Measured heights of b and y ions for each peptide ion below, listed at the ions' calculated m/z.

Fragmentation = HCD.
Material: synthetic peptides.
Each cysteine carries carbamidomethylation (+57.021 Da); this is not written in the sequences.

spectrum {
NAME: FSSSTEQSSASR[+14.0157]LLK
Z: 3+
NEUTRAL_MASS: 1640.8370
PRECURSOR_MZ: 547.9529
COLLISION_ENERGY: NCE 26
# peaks
147.113(2) "y1"
235.108(16) "b2"
438.269(1) "y8 2+"
502.298(2) "y9 2+"
566.820(5) "y10 2+"
617.344(9) "y11 2+"
660.859(17) "y12 2+"
704.376(100) "y13 2+"
747.892(65) "y14 2+"
788.499(2) "y7"
875.531(3) "y8"
1003.589(1) "y9"
}

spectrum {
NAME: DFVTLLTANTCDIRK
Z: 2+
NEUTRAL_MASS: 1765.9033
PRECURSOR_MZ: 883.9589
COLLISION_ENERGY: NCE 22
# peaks
147.113(5) "y1"
263.103(20) "b2"
303.214(20) "y2"
362.171(15) "b3"
416.298(26) "y3"
463.219(26) "b4"
576.303(38) "b5"
596.311(6) "y10 2+"
652.853(20) "y11 2+"
689.387(38) "b6"
691.356(12) "y5"
703.377(45) "y12 2+"
752.911(21) "y13 2+"
790.435(18) "b7"
792.403(12) "y6"
826.445(38) "y14 2+"
861.472(14) "b8"
906.446(45) "y7"
977.483(56) "y8"
1078.531(100) "y9"
1191.615(65) "y10"
1304.699(14) "y11"
1405.747(15) "y12"
}

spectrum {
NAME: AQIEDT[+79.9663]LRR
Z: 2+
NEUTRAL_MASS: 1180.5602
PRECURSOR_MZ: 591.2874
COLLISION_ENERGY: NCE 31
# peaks
175.119(46) "y1"
200.103(100) "b2"
313.187(17) "b3"
444.304(15) "y3"
491.740(12) "y7 2+"
869.388(11) "y6"
982.472(21) "y7"
}

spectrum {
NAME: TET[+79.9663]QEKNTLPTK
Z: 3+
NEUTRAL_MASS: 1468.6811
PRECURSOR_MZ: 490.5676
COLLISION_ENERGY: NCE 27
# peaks
147.113(27) "y1"
173.110(3) "y3 2+"
231.098(46) "b2"
248.160(12) "y2"
345.213(100) "y3"
401.245(7) "y7 2+"
458.297(9) "y4"
465.766(6) "y8 2+"
506.703(8) "b8 2+"
529.796(10) "y9 2+"
559.345(18) "y5"
620.303(27) "y10 2+"
669.213(8) "b5"
673.388(26) "y6"
684.824(19) "y11 2+"
801.483(5) "y7"
1012.398(6) "b8"
}

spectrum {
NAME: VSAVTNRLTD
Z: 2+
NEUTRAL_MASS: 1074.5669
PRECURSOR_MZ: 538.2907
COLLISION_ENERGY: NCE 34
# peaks
134.045(3) "y1"
187.108(36) "b2"
235.092(8) "y2"
258.145(19) "b3"
357.213(3) "b4"
364.706(2) "b7 2+"
504.278(4) "y4"
618.321(18) "y5"
719.368(100) "y6"
728.405(5) "b7"
818.437(47) "y7"
841.489(5) "b8"
889.474(60) "y8"
976.506(59) "y9"
}

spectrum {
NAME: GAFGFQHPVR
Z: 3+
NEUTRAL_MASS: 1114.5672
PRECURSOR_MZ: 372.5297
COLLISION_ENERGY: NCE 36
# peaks
129.066(10) "b2"
175.119(41) "y1"
254.653(9) "y4 2+"
274.187(8) "y2"
276.134(6) "b3"
333.156(3) "b4"
371.240(100) "y3"
420.727(4) "y7 2+"
508.299(50) "y4"
636.358(22) "y5"
783.426(5) "y6"
840.448(11) "y7"
}

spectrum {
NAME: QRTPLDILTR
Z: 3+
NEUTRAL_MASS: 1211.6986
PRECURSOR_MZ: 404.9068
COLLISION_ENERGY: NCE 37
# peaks
175.119(89) "y1"
193.611(8) "b3 2+"
242.137(4) "b4 2+"
276.167(54) "y2"
285.167(22) "b2"
386.215(57) "b3"
389.251(100) "y3"
502.335(61) "y4"
596.352(12) "b5"
617.362(62) "y5"
711.378(70) "b6"
730.446(6) "y6"
}